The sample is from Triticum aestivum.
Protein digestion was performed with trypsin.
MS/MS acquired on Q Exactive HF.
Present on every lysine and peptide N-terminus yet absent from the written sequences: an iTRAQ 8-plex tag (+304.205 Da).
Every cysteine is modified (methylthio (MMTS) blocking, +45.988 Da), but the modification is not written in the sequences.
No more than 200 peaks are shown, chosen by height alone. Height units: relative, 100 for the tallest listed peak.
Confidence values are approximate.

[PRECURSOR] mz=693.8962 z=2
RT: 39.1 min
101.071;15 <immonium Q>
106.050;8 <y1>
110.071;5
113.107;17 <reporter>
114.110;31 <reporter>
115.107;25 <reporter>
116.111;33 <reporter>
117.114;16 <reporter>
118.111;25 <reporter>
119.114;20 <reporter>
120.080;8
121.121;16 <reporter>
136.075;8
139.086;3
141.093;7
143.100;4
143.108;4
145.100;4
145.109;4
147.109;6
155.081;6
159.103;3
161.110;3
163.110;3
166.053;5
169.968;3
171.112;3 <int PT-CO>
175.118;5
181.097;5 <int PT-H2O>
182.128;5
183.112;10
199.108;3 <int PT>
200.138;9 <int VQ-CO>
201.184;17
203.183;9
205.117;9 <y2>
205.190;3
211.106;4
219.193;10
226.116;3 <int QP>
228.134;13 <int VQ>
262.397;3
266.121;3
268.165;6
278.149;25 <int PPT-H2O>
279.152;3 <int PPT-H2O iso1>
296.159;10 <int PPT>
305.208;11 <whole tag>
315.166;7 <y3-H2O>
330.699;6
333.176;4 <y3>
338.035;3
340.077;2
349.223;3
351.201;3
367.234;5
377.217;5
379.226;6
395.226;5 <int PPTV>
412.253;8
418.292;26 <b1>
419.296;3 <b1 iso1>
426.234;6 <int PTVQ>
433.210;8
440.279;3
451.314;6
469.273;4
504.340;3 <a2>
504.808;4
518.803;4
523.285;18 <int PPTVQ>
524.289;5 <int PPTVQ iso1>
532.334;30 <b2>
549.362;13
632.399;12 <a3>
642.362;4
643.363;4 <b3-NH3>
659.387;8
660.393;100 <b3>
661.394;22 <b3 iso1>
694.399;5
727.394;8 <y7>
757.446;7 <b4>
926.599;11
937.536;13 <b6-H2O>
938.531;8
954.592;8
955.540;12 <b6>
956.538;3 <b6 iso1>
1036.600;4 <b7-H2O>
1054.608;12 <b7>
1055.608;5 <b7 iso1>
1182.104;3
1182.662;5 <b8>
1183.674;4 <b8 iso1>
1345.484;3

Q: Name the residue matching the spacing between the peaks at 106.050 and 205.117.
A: The residue mass of valine (V) is 99.068, which matches the gap of 99.067.

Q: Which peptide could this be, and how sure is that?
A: {"LNQPPTVQVS": "99%"}